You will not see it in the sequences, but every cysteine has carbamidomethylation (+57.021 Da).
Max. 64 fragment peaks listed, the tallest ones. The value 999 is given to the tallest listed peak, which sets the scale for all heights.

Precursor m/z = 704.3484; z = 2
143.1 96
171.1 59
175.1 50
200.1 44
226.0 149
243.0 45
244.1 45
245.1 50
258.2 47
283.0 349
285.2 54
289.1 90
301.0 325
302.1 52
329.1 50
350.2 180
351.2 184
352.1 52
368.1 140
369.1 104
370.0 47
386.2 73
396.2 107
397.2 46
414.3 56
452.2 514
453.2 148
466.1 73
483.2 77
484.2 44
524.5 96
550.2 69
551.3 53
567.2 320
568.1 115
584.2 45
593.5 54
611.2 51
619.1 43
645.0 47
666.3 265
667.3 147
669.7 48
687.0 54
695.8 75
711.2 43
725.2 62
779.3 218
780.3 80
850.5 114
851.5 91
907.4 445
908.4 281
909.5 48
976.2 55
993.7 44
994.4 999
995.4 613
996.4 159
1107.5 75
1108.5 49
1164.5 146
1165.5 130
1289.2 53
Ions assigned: y1 +R (175.1), y2 +N (289.1), y3 +Y (452.2), y4 +N[Deamidated] (567.2), y5 +V (666.3), y6 +L (779.3), y7 +A (850.5), y8 +G (907.4), y9 +S (994.4), y10 +I (1107.5), y11 +G (1164.5), b3 +ENG (301.0), b4 +I (414.3), y4-NH3 (550.2), b2-H2O (226.0), b3-H2O (283.0), b4-H2O (396.2), b5-H2O (483.2), b7-H2O (611.2), b8-NH3 (725.2), a4 (386.2), y3 isotope (453.2), y4 isotope (568.1), y5 isotope (667.3), y6 isotope (780.3), y8 isotope (908.4), y9 isotope (995.4), y10 isotope (1108.5), y11 isotope (1165.5)
Suggested sequence: ENGISGALVN[Deamidated]YNR
Confidence in the match: 0.90
Close rivals: ENGISGALVNYN[Deamidated]R [0.10]
The fragments leave the site open.
Formula: C59H94N18O22; Calculated monoisotopic mass: 1406.6790 Da; Explained intensity: 72%; Source protein: R-phenyllactate dehydratase, medium subunit (fldB, D6GTN5); Residues: 345-357; Organism: Filifactor alocis; Neutral mass: 1406.682 Da

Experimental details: Sample organism: Filifactor alocis. Experimental condition: material: cells; medium: fastidious anaerobe agar; time: 3 days; extract: tryptic digest (PreOmics iST). Proteins were proteolysed with trypsin. The mass spectrometer used was Orbitrap Fusion, with HCD as the fragmentation method. Fragment m/z values are accurate only to about 0.5.